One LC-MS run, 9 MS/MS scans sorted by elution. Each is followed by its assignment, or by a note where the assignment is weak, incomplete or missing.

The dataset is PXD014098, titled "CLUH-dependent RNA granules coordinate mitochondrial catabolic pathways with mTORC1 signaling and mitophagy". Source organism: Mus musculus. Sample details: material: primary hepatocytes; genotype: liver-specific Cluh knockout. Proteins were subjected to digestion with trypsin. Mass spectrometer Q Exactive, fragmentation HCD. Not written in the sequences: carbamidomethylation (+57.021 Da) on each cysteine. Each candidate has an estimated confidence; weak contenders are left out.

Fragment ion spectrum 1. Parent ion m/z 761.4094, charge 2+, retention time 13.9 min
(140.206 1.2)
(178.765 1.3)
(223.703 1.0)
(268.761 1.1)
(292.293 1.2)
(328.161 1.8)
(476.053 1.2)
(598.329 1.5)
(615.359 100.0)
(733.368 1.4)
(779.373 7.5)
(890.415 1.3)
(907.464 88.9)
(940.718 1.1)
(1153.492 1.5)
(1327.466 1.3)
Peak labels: 328.161 [int VNN], 598.329 [y5-NH3], 615.359 [y5], 779.373 [b7], 907.464 [b8]
Rank 1: NVEEHIGKLVNNR
P(correct): 0.30
Also possible: none close

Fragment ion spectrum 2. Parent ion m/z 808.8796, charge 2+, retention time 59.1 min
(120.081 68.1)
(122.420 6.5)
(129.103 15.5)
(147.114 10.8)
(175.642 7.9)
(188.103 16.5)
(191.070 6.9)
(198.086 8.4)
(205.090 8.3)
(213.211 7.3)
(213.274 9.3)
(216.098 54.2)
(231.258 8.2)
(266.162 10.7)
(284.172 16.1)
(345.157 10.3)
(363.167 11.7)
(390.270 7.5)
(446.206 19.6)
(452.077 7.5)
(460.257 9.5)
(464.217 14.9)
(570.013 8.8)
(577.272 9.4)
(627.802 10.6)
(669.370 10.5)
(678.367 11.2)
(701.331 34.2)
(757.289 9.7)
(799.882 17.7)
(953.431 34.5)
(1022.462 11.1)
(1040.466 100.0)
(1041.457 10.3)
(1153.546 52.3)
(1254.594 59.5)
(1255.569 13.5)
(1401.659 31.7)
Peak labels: 120.081 [immonium F], 129.103 [y1-H2O], 147.114 [y1], 188.103 [a2], 198.086 [b2-H2O], 216.098 [b2], 266.162 [y2-H2O], 284.172 [y2], 345.157 [b3-H2O], 363.167 [b3], 446.206 [b4-H2O], 464.217 [b4], 577.272 [y10++], 627.802 [y11++], 678.367 [y6], 701.331 [y12++], 799.882 [p-H2O++], 953.431 [y8], 1022.462 [y9-H2O], 1040.466 [y9], 1153.546 [y10], 1254.594 [y11], 1401.659 [y12]
Rank 1: NTFTLSCDGSLHHK
P(correct): 0.99
Also possible: none close
Molecular formula: C68H105N21O23S
Share of listed intensity explained: 83%
Protein match: Apolipoprotein B-100 (Apob, E9Q414)
Order taken from the database: N1-T2, C7-D8, G9-H12

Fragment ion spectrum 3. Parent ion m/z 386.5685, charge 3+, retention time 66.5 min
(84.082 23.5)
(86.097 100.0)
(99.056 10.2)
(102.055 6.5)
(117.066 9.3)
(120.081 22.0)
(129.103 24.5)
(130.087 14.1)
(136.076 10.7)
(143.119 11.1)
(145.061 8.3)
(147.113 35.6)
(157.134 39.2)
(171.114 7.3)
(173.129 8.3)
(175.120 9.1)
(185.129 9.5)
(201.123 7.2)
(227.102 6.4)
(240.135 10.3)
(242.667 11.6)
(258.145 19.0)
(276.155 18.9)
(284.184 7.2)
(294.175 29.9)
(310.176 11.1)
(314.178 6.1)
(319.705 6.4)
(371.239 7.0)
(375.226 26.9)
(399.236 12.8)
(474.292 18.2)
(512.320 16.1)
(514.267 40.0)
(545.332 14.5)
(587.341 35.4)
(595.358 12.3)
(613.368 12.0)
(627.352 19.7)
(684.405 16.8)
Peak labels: none made
Rank 1: not identified

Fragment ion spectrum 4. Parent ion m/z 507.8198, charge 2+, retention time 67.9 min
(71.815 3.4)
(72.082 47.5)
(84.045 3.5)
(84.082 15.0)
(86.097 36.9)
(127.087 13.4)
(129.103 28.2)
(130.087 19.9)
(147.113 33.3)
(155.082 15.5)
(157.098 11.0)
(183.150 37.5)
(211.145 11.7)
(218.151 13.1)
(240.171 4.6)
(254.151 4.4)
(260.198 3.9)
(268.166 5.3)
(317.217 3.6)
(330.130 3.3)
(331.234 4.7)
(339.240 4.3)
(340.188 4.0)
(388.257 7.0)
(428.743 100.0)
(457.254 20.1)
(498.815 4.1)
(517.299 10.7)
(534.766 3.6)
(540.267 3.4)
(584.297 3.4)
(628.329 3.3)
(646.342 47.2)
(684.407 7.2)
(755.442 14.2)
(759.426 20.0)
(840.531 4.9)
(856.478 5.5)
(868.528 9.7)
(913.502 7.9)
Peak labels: 84.045 [immonium E-H2O], 84.082 [immonium K-NH3], 86.097 [immonium L/I], 129.103 [y1-H2O], 130.087 [y1-NH3], 147.113 [y1], 260.198 [y2], 268.166 [b3-H2O], 331.234 [y3], 498.815 [p-H2O++], 684.407 [b6], 755.442 [b7], 840.531 [a8], 868.528 [b8]
Rank 1: LTARLEALK
P(correct): 0.90
Also possible: none close
Molecular formula: C45H83N13O13
Share of listed intensity explained: 32%
Protein match: Apolipoprotein A-I (APOA1, P15497)
Order taken from the database: L1-E6

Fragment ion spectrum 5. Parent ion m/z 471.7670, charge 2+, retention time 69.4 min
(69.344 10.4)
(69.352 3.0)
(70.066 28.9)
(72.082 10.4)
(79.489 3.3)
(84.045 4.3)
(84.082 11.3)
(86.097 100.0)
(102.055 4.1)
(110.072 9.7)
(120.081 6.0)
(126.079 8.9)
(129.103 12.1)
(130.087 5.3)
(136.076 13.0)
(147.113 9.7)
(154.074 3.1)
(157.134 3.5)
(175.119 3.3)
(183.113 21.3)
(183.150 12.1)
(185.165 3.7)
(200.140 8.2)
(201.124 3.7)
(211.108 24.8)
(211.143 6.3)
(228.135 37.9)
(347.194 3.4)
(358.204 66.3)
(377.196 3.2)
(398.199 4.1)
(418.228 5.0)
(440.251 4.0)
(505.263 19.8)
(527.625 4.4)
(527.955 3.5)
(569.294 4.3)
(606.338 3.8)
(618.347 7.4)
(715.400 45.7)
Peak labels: 70.066 [immonium P], 84.045 [immonium E-H2O], 84.082 [immonium K-NH3], 86.097 [immonium L/I], 102.055 [immonium E], 129.103 [y1-H2O], 130.087 [y1-NH3], 147.113 [y1], 183.113 [int LS-H2O], 183.150 [int PL-CO], 200.140 [a2], 201.124 [int LS], 211.108 [b2-NH3], 211.143 [int PL], 228.135 [b2], 347.194 [y3], 358.204 [y7++], 418.228 [y4], 440.251 [int PLSAA], 505.263 [y5], 569.294 [int PLSAAE], 618.347 [y6], 715.400 [y7]
Rank 1: LNPLSAAEK
P(correct): 0.99
Also possible: none close
Molecular formula: C41H71N11O14
Share of listed intensity explained: 82%
Protein match: Transport and Golgi organization protein 1 homolog (Mia3, Q8BI84)
Order taken from the database: L1-N2, A7-E8

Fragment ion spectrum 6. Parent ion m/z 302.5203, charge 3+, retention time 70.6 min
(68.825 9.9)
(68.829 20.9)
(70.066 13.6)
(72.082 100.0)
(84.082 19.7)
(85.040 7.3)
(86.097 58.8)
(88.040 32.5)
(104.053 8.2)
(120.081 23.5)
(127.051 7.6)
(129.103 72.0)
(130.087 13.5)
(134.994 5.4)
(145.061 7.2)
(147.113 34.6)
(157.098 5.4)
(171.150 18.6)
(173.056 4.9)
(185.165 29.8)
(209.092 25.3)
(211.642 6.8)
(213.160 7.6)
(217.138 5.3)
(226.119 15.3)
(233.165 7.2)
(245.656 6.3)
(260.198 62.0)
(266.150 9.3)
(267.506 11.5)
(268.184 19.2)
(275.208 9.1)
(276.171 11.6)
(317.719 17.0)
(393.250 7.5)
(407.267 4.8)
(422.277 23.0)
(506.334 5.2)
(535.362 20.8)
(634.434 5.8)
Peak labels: 72.082 [immonium V], 84.082 [immonium K-NH3], 86.097 [immonium L/I], 88.040 [a1], 120.081 [immonium F], 129.103 [y1-H2O], 130.087 [y1-NH3], 145.061 [a2], 147.113 [y1], 157.098 [int GV], 173.056 [b2], 185.165 [int VL-CO], 211.642 [y3++], 213.160 [int VL], 268.184 [y4++], 275.208 [y2], 276.171 [int FK], 317.719 [y5++], 422.277 [y3], 535.362 [y4], 634.434 [y5]
Rank 1: DGVVLFKK
P(correct): 0.99
Also possible: none close
Molecular formula: C43H72N10O11
Share of listed intensity explained: 68%
Protein match: Protein disulfide-isomerase (P4hb, P09103)
Order taken from the database: D1-G2

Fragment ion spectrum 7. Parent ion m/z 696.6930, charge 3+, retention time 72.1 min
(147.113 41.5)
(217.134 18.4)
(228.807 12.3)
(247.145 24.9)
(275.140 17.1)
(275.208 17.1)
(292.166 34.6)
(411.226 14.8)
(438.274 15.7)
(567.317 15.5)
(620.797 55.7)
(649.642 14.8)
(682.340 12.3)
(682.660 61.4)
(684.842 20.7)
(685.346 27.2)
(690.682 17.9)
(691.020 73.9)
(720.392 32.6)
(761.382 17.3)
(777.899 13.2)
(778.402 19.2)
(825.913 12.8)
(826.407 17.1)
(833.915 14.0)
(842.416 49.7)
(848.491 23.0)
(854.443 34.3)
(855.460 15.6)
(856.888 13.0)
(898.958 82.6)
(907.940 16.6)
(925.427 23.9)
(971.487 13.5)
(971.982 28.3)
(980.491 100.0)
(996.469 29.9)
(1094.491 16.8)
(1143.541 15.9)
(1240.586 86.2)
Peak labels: 147.113 [y1], 275.140 [b2-NH3], 275.208 [y2], 292.166 [b2], 438.274 [y3], 567.317 [y4], 620.797 [y10++], 682.340 [y5], 684.842 [y11++], 685.346 [y11++ 13C], 691.020 [p-NH3+++], 720.392 [b6], 761.382 [b13++], 777.899 [y13++], 778.402 [y13++ 13C], 825.913 [b14++], 842.416 [y14++], 848.491 [b7], 898.958 [y15++], 925.427 [y7], 971.487 [b16++], 971.982 [y16-NH3++], 980.491 [y16++], 996.469 [y8], 1143.541 [y9], 1240.586 [y10]
Rank 1: KYLESVKPFANEDEYKK
P(correct): 0.99
Also possible: none close
Molecular formula: C96H146N22O30
Share of listed intensity explained: 75%
Protein match: Peroxisomal carnitine O-octanoyltransferase (Crot, Q9DC50)
Order taken from the database: S5-V6, N11-E12

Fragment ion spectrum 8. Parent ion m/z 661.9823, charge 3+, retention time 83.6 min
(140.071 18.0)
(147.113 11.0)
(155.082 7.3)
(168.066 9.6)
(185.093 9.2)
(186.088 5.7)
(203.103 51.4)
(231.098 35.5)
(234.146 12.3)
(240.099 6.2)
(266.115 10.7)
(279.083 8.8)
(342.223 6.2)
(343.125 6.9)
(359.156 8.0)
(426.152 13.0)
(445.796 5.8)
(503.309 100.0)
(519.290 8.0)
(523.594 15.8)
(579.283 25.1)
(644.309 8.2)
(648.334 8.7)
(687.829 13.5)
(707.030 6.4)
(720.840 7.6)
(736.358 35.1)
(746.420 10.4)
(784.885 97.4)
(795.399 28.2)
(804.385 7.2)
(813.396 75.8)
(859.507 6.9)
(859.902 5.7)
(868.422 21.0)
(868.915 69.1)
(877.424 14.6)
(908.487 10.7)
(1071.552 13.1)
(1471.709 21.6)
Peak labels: 147.113 [y1], 155.082 [int GP], 185.093 [int PS], 186.088 [int QG], 203.103 [a2], 231.098 [b2], 234.146 [y2], 359.156 [b3], 519.290 [y4], 644.309 [y10++], 648.334 [y5], 687.829 [y11++], 736.358 [y12++], 784.885 [y13++], 795.399 [y6], 804.385 [y14-H2O++], 813.396 [y14++], 868.422 [y15-H2O++], 868.915 [y15-NH3++], 877.424 [y15++], 908.487 [y7], 1071.552 [y8], 1471.709 [y12]
Rank 1: TEQGPPSSEYIFERESK
P(correct): 0.99
Also possible: none close
Molecular formula: C86H130N22O32
Share of listed intensity explained: 69%
Protein match: Ornithine aminotransferase, mitochondrial (Oat, P29758)
Order taken from the database: T1-E2, S8-E9, R14-E15

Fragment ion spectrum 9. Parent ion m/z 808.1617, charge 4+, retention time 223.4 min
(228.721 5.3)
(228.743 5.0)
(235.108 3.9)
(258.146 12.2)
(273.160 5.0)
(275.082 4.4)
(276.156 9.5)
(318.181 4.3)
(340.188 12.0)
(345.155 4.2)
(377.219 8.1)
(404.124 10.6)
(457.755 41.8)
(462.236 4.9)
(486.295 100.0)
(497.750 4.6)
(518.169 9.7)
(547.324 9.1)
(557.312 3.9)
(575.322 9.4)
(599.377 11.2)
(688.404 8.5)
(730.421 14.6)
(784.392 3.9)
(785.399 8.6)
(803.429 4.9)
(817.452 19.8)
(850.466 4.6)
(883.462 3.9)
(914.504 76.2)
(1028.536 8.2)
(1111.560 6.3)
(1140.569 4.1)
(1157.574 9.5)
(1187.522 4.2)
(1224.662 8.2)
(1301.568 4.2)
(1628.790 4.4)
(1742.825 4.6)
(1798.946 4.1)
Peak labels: 235.108 [int FS], 258.146 [y2-H2O], 275.082 [int GGC], 276.156 [y2], 318.181 [b3], 340.188 [int PIE], 404.124 [int CEN], 457.755 [y8++], 462.236 [b5], 486.295 [y4], 547.324 [a6], 557.312 [b6-H2O], 575.322 [b6], 599.377 [y5], 688.404 [b7], 730.421 [y6], 803.429 [b8], 817.452 [y7], 850.466 [b16++], 914.504 [y8], 1028.536 [y9], 1140.569 [y10-NH3], 1157.574 [y10], 1798.946 [b17]
Rank 1: VAFSGILDIVDIRNDAVGGCENPSMIPIEK
P(correct): 0.99
Also possible: none close
Molecular formula: C140H229N37O46S2
Share of listed intensity explained: 81%
Protein match: Peroxisomal succinyl-coenzyme A thioesterase (Acot4, Q8BWN8)
Order taken from the database: V1-F3, S4-G5, I9-A16, G18-C20, P27-I28, E29-K30